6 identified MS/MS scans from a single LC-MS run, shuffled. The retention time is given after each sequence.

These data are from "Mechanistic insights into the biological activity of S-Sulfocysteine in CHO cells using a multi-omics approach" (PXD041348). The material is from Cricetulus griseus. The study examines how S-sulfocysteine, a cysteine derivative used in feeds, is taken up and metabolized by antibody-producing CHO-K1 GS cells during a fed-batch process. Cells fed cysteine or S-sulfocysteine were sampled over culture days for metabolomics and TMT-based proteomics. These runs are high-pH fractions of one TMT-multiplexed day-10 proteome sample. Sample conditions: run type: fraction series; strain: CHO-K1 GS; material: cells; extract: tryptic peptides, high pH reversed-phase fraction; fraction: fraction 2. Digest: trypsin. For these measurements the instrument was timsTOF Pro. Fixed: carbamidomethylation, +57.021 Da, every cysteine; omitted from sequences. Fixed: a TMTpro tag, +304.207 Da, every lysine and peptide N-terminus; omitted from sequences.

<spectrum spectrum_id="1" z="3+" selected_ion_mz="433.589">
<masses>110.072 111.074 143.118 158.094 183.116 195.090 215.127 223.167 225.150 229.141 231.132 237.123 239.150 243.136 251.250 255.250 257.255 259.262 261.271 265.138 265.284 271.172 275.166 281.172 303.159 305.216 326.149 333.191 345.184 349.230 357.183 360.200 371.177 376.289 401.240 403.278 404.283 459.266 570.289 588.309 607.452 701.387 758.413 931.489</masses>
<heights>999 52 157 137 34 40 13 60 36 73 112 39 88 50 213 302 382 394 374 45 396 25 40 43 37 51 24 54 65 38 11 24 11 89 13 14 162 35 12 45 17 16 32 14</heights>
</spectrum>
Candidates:
1. VHGLEVQGR	firm, 99%
Matched peaks:
360.200  y3
459.266  y4
588.309  y5
701.387  y6
758.413  y7
404.283  b1
271.172  b2 2+
158.094  y1-NH3
570.289  y5-H2O
376.289  a1
110.072  Imm-H
305.216  intact tag
111.074  Imm-H M+1
Recorded at 53.5 min

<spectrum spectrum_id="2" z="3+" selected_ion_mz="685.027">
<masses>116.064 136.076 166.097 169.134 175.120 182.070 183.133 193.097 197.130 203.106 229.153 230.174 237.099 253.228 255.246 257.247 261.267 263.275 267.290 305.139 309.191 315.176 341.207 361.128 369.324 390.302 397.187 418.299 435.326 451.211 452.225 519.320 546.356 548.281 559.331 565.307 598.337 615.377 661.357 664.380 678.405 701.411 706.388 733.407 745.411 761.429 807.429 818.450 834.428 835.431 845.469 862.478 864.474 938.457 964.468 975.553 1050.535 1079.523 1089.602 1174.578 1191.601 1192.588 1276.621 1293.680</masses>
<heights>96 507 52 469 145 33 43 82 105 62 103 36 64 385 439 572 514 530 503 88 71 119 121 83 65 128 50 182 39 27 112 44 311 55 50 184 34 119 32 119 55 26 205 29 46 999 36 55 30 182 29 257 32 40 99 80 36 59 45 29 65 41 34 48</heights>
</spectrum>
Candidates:
1. IQCEENLTPVIGGYR	firm, 99%
Matched peaks:
175.120  y1
452.225  y4
565.307  y5
664.380  y6
761.429  y7
862.478  y8
975.553  y9
1089.602  y10
418.299  b1
546.356  b2
706.388  b3
835.431  b4
964.468  b5
1191.601  b7
548.281  y5-NH3
1174.578  b7-NH3
390.302  a1
169.134  PV-CO internal
197.130  PV internal
136.076  Imm-Y
Recorded at 113.6 min

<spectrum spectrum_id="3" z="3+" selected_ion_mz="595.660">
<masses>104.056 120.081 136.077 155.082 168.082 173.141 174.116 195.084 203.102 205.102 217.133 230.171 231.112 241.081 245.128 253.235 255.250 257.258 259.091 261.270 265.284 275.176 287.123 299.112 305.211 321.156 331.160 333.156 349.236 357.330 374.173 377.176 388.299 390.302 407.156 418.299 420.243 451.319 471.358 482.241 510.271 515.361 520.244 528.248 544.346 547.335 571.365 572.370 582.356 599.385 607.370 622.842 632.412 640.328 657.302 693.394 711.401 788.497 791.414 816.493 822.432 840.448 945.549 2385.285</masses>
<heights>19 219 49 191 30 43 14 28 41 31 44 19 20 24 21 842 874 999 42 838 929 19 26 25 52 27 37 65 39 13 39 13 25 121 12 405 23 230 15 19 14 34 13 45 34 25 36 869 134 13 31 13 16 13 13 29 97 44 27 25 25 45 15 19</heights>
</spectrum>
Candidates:
1. IPGPFEEEMK	firm, 99%
Matched peaks:
451.319  y1
582.356  y2
711.401  y3
840.448  y4
418.299  b1
515.361  b2
572.370  b3
816.493  b5
945.549  b6
693.394  y3-H2O
822.432  y4-H2O
390.302  a1
788.497  a5
374.173  PFE internal
528.248  PGPFE internal
120.081  Imm-F
Recorded at 122.4 min

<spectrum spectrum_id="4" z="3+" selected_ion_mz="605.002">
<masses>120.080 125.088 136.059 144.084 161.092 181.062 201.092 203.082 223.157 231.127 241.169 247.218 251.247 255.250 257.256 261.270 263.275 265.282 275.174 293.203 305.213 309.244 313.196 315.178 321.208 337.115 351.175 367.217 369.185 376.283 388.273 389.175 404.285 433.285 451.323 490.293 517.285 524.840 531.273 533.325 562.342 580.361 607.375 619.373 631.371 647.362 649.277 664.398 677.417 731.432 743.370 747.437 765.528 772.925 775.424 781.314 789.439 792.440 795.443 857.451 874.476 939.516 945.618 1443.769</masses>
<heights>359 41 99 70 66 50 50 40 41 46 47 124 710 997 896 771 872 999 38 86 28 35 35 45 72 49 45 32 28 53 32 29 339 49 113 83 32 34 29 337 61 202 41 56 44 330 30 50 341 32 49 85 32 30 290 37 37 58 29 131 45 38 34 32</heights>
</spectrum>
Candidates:
1. VENQVFDPEK	firm, 99%
Matched peaks:
451.323  y1
580.361  y2
677.417  y3
792.440  y4
939.516  y5
404.285  b1
533.325  b2
647.362  b3
775.424  b4
562.342  y2-H2O
376.283  a1
619.373  a3
120.080  Imm-F
305.213  intact tag
Recorded at 98.4 min

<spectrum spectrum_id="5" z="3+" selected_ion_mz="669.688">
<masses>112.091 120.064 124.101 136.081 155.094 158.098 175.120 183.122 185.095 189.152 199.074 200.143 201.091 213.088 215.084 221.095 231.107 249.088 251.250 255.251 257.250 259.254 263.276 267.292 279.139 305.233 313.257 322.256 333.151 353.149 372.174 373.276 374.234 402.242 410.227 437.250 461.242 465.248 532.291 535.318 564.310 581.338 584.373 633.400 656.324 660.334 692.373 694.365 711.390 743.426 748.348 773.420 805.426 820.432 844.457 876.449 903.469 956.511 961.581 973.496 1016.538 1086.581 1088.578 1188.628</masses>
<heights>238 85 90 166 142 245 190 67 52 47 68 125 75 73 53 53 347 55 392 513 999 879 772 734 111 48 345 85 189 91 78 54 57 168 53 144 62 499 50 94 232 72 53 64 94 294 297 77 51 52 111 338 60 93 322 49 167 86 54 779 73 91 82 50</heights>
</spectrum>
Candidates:
1. CVQQTIEAIEENIR	firm, 99%
Matched peaks:
175.120  y1
402.242  y3
660.334  y5
773.420  y6
844.457  y7
973.496  y8
1086.581  y9
465.248  b1
564.310  b2
692.373  b3
820.432  b4
903.469  b5-H2O
1016.538  b6-H2O
437.250  a1
372.174  IEE internal
Recorded at 151.6 min

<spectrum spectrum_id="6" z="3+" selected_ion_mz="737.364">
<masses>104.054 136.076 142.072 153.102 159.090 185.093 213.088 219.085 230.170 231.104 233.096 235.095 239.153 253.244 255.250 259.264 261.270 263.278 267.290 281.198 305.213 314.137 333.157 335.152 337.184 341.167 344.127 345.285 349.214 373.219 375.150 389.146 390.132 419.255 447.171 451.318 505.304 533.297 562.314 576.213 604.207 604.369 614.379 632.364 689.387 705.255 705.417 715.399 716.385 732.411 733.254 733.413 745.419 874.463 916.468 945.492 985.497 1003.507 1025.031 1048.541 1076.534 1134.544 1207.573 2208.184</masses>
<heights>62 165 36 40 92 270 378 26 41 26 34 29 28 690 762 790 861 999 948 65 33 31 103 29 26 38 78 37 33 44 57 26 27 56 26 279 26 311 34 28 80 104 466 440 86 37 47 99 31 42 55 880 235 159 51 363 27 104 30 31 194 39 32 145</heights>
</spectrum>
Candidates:
1. NNVTPDMMEEMYK	firm, 99%
Matched peaks:
451.318  y1
614.379  y2
745.419  y3
874.463  y4
1003.507  y5
1134.544  y6
419.255  b1
533.297  b2
632.364  b3
733.413  b4
945.492  b6
1076.534  b7
1207.573  b8
985.497  y5-H2O
715.399  b4-H2O
716.385  b4-NH3
505.304  a2
604.369  a3
705.417  a4
1048.541  a7
344.127  PDM internal
390.132  MEE internal
604.207  PDMME internal
733.254  PDMMEE internal
104.054  Imm-M
136.076  Imm-Y
305.213  intact tag
Recorded at 117.8 min